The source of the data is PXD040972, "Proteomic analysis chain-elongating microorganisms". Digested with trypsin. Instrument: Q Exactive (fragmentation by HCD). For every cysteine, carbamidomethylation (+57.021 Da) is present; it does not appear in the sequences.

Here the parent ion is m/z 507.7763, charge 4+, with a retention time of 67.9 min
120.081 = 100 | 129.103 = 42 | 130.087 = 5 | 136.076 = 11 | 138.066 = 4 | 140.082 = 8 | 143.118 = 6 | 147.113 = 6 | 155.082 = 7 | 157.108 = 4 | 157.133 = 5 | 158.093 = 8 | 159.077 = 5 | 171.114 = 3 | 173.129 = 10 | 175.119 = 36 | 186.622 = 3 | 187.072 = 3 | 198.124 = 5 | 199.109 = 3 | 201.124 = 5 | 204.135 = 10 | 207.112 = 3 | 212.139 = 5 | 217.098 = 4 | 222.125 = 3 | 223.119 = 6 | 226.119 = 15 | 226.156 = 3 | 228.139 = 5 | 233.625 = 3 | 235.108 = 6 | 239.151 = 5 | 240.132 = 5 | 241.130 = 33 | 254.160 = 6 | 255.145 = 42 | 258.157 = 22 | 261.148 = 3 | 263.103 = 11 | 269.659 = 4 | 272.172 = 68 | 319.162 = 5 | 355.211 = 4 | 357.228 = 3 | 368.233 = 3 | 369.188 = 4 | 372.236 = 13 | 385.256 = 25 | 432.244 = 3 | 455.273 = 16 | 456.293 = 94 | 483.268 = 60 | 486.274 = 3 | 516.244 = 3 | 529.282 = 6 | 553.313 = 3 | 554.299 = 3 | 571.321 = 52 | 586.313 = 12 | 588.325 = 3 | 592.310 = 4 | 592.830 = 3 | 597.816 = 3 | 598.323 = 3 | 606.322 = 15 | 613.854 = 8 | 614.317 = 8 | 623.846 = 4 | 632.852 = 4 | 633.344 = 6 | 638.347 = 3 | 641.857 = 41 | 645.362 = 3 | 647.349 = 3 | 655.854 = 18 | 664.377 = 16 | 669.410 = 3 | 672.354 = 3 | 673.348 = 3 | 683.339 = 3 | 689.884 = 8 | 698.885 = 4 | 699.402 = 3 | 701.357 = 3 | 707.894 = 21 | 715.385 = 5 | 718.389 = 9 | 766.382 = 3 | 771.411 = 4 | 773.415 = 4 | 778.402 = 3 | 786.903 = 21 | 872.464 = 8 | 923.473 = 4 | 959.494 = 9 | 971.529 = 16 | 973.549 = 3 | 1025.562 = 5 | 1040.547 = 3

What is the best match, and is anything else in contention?
TRPQMSTVRPGVFN[+0.9840]ALPR
Assignment confidence: firm, 99%
Not ruled out: none

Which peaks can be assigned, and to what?
- 120.081: immonium F
- 155.082: internal PG
- 157.108: y_1-H2O
- 158.093: y_1-NH3
- 159.077: internal N[+0.9840]A-CO
- 173.129: internal TV-CO
- 175.119: y_1
- 187.072: internal N[+0.9840]A
- 198.124: internal PQ-CO
- 201.124: internal TV
- 226.119: internal PQ
- 233.625: b_4-NH3++
- 235.108: internal FN[+0.9840]-CO
- 241.130: b_2-NH3
- 254.160: y_2-H2O
- 255.145: y_2-NH3
- 258.157: b_2
- 263.103: internal FN[+0.9840]
- 272.172: y_2
- 355.211: b_3
- 357.228: internal TVR
- 368.233: y_3-NH3
- 385.256: y_3
- 455.273: a_4
- 456.293: y_4
- 483.268: b_4
- 486.274: y_9++
- 516.244: internal PGVFN[+0.9840]
- 529.282: b_9++
- 554.299: y_5-NH3
- 571.321: y_5
- 586.313: b_16+++
- 606.322: b_11++
- 613.854: y_11++
- 655.854: b_12++
- 664.377: y_12++
- 698.885: y_13-H2O++
- 701.357: y_6-NH3
- 707.894: y_13++
- 718.389: y_6
- 773.415: y_14++
- 786.903: b_14++
- 971.529: y_9

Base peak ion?
m/z 120.081 corresponds to immonium F, i.e. the immonium ion of phenylalanine.

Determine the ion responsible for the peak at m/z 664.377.
Identity of m/z 664.377: y_12++ - the last 12 residues (TVRPGVFNALPR), charge 2+.

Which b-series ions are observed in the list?
b2, b3, b4, b9, b11, b12, b14 and b16.

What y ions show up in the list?
y1, y2, y3, y4, y5, y6, y9, y11, y12, y13 and y14.